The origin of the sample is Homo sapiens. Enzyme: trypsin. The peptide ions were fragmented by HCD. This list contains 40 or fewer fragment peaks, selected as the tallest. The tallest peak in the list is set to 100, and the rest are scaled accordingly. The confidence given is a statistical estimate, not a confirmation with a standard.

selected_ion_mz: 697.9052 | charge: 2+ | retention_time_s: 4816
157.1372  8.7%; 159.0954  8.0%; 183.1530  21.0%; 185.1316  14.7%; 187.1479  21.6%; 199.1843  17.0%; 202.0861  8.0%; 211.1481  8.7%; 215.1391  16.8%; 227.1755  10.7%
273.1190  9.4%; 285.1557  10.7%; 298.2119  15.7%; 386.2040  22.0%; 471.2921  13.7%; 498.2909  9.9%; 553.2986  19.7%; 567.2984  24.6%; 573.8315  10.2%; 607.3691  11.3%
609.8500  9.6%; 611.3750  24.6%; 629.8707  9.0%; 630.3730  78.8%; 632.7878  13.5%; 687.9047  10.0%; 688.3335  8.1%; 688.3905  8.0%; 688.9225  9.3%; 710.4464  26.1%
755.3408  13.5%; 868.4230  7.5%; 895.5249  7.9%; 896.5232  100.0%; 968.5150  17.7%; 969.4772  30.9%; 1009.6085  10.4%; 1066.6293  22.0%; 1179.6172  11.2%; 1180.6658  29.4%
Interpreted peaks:
896.5232,y7
1180.6658,y10
710.4464,y6
611.3750,y5
386.2040,b4
1066.6293,y9
215.1391,b2
298.2119,y2
185.1316,internal-LA
285.1557,internal-NGI
1009.6085,y8
498.2909,y4
273.1190,internal-TNG
157.1372,internal-LA-CO
Ranking: {"LTNGIWVLAELR[Label:13C(6)15N(4)]": "99%"}
Modified residues: a heavy SILAC label on R12
Chemical formula: C58[13C]6H105N13[15N]4O17
Calculated mass: 1393.7957 Da
Error: +0.1 ppm
Share of listed intensity explained: 44%
Source protein: AP-1 complex subunit beta-1 (AP1B1, Q10567)
Residues: 902-913
Species: Homo sapiens
Measured neutral mass: 1393.796 Da